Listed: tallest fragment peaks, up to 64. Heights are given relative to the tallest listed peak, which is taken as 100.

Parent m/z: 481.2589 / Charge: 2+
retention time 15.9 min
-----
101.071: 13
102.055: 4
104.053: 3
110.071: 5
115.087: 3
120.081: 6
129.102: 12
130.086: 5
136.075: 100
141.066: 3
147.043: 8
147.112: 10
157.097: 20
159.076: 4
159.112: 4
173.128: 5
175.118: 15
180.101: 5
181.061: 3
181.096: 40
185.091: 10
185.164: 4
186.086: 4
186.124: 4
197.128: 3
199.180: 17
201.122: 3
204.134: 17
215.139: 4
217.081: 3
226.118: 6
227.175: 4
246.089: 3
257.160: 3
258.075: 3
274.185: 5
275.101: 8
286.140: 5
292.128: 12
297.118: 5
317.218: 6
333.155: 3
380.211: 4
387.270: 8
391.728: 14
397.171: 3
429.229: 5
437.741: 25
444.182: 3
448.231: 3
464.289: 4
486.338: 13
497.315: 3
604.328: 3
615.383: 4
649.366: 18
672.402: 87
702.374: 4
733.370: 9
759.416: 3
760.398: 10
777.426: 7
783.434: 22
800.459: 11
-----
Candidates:
- SPQGQFLGK [very high]
Modifications: none | Chemical formula: C43H68N12O13 | Theoretical neutral mass: 960.5029 Da | Precursor mass error: +0.4 ppm | Intensity explained: 27% | Bond coverage: 7 of 8 | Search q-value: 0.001 | Neutral mass: 960.503 Da
Assigned peaks: imm. Q at 101.071; imm. F at 120.081; y1-H2O at 129.102; y1-NH3 at 130.086; y1 at 147.112; a2 at 157.097; b2 at 185.091; y2-H2O at 186.124; y2 at 204.134; y3 at 317.218; internal GQF at 333.155; y8-NH3^2 at 429.229; y8^2 at 437.741; y4 at 464.289; y6 at 649.366; y7-NH3 at 760.398; y7 at 777.426

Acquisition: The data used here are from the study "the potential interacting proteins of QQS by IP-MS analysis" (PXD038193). Origin (species): Arabidopsis thaliana. Sample conditions: material: anthers; time: flower stage 12-15; genotype: QQS overexpression (35S:QQS-Flag); extract: anti-FLAG immunoprecipitation. The protease used was trypsin. For these measurements the instrument was LTQ and fragmentation was done by HCD.